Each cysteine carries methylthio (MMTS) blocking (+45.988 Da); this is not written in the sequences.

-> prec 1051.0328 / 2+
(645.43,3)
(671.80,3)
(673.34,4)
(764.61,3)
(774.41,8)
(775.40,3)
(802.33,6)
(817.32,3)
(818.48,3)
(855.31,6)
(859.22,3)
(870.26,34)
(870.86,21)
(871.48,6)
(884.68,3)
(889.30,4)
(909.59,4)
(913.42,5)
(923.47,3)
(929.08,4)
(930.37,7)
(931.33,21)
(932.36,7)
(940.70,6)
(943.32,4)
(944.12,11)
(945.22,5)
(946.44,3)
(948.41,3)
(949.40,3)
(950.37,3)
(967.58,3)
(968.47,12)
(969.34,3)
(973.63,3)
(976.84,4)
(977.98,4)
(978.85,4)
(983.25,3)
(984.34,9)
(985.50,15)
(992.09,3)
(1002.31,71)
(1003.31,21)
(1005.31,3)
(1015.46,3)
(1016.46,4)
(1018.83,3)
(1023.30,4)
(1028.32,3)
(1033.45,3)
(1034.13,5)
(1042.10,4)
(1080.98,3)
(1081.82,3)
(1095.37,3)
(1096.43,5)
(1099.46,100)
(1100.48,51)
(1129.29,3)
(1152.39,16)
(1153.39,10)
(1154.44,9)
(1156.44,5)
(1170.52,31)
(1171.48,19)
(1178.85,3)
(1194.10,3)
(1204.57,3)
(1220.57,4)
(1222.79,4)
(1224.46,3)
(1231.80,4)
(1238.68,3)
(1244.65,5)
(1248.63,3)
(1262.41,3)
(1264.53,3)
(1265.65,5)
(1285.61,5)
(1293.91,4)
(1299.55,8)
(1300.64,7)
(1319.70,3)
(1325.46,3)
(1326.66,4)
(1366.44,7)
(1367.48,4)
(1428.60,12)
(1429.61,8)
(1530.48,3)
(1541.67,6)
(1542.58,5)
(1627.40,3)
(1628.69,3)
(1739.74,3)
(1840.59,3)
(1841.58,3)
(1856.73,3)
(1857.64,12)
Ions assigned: 673.34 b6, 802.33 b7, 931.33 b8, 932.36 b8 M+1, 984.34 b9-H2O, 985.50 y9-NH3, 1002.31 b9 or y9, 1099.46 y10, 1100.48 y10 M+1, 1156.44 b11, 1170.52 y11, 1171.48 y11 M+1, 1299.55 y12, 1300.64 y12 M+1, 1366.44 b13, 1367.48 b13 M+1, 1428.60 y13, 1429.61 y13 M+1, 1541.67 y14, 1542.58 y14 M+1, 1856.73 b17
Candidate sequences: {"ELDAMLEEAPGPINFTQLL": 0.99}
PTMs: none
Molecular formula: C94H149N21O31S
Theoretical neutral mass: 2100.0449 Da
Explained intensity: 50%
Backbone bonds with an ion: 8 of 18
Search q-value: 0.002
Protein match: EF-hand domain-containing protein (BEMITA_LOCUS13021, A0A9P0FA61)
Location: 102-120
Stretches of unproven order: E1-M5, P10-G11, P12-I13, N14-Q17

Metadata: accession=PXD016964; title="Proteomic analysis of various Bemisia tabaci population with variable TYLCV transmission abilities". Organism(s): Bemisia tabaci. Recorded for this sample: material: whole adult insects; medium: cotton seedlings. The proteins had been digested by trypsin. Acquired on LTQ Orbitrap Velos. MS2 resolution: low (0.5 m/z tolerance).